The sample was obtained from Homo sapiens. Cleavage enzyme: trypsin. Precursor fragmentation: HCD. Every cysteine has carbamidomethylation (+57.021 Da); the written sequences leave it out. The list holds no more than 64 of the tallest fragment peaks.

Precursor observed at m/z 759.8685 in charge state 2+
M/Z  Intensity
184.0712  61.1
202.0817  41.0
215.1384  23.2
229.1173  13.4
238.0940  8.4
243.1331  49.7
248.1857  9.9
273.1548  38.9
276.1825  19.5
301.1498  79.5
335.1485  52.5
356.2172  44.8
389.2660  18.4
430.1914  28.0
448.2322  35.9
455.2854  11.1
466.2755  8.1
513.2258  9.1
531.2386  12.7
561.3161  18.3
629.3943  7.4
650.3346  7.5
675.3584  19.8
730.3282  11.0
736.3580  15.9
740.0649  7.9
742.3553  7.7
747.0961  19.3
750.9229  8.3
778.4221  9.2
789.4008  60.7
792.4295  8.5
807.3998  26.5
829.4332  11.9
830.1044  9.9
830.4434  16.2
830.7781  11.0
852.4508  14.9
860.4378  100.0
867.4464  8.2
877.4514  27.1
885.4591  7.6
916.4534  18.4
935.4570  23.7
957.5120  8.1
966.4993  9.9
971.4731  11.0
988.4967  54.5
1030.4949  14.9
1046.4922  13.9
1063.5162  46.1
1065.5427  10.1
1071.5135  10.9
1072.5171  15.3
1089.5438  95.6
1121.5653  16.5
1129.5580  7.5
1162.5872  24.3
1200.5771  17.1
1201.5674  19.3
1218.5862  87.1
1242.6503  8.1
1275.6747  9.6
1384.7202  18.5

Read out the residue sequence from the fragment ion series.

Precursor m/z 759.8685 at 2+ works out to 1517.722 Da neutral mass.

From the C-terminus, the y series, with water plus one proton (19.018) as its origin:
y2 335.1485: +316.1307 = a gap consistent with C(+57.02) + R
y3 448.2322: +113.0837 = L/I
y4 561.3161: +113.0839 = L/I
y5 675.3584: +114.0423 = N
y6 789.4008: +114.0424 = N
y7 860.4378: +71.0370 = A
y8 988.4967: +128.0589 = Q
y9 1089.5438: +101.0471 = T
y10 1218.5862: +129.0424 = E
Taking the last y ion from MH+ leaves 300.14 = a gap (residues unknown)

b fragments, read from the N-terminus, starting with one proton (1.007):
b2 202.0817: +201.0744 = a gap consistent with N + S
b3 301.1498: +99.0681 = V
b4 430.1914: +129.0416 = E
b5 531.2386: +101.0472 = T
b7 730.3282: +199.0896 = a gap consistent with A + Q

Reading, N- to C-terminus: [201.0744]VETQANNLL[316.1307] (unresolved stretches are given as masses). Leu and Ile weigh the same, so both are written L.

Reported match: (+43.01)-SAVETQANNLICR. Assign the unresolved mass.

201.0744: (+43.01)-SA, 201.075 by calculation
316.1307: C(+57.02)R, 316.132 by calculation
The peptide's calculated mass is 1517.726 Da.

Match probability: 99%
Fragment ions: y2 = 335.1485; y3 = 448.2322; y4 = 561.3161; y5 = 675.3584; y6 = 789.4008; y7 = 860.4378; y8 = 988.4967; y9 = 1089.5438; y10 = 1218.5862; b2 = 202.0817; b3 = 301.1498; b4 = 430.1914; b5 = 531.2386; b7 = 730.3282; y8-NH3 = 971.4731; y9-NH3 = 1072.5171; y10-H2O = 1200.5771; y10-NH3 = 1201.5674; b2-H2O = 184.0712; b5-H2O = 513.2258; a3 = 273.1548; int(VE) = 229.1173